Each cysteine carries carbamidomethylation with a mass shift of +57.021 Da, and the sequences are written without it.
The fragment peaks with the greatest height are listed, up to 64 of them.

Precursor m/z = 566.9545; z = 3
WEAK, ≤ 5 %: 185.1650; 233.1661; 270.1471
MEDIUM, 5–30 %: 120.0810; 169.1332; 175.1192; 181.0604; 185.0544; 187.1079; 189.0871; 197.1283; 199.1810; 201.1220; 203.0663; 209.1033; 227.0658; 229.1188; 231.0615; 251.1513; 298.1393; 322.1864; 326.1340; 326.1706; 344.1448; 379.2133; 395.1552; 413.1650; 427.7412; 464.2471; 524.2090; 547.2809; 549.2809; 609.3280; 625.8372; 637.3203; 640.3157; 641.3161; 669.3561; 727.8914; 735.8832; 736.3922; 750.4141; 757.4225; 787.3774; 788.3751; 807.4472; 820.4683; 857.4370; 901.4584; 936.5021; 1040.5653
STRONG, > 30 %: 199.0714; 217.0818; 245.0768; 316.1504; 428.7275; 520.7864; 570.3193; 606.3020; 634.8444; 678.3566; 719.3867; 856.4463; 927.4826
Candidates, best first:
1. EDVSEVLAHIGTCLR (99%)
Precursor error: +0.6 ppm
Intensity explained: 67%
Backbone bonds with an ion: 11 of 14
Protein match: F-actin-uncapping protein LRRC16A (CARMIL1, Q5VZK9)
Precursor neutral mass: 1697.842 Da
Stretches of unproven order: E1-D2, T12-L14
Explained peaks: 175.1192 y_1 | 187.1079 int VS | 201.1220 int EV-CO | 209.1033 int AH | 217.0818 a_2 | 227.0658 b_2-H2O | 229.1188 int EV | 245.0768 b_2 | 251.1513 int HI | 316.1504 a_3 | 322.1864 int LAH | 326.1340 b_3-H2O | 344.1448 b_3 | 413.1650 b_4-H2O | 428.7275 y_7++ | 464.2471 y_8++ | 520.7864 y_9++ | 547.2809 b_10++ | 549.2809 y_4 | 570.3193 y_10++ | 606.3020 y_5 | 625.8372 y_11-H2O++ | 634.8444 y_11++ | 669.3561 y_12-H2O++ | 678.3566 y_12++ | 719.3867 y_6 | 727.8914 y_13++ | 856.4463 y_7 | 927.4826 y_8 | 1040.5653 y_9

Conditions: The sample was obtained from Homo sapiens. Sample conditions: run type: fraction series; strain: Hep3B; material: cells; health: hepatocellular carcinoma; method: Q Exactive, data-dependent LC-MS/MS; fraction: fraction 10. Fragmentation technique: HCD.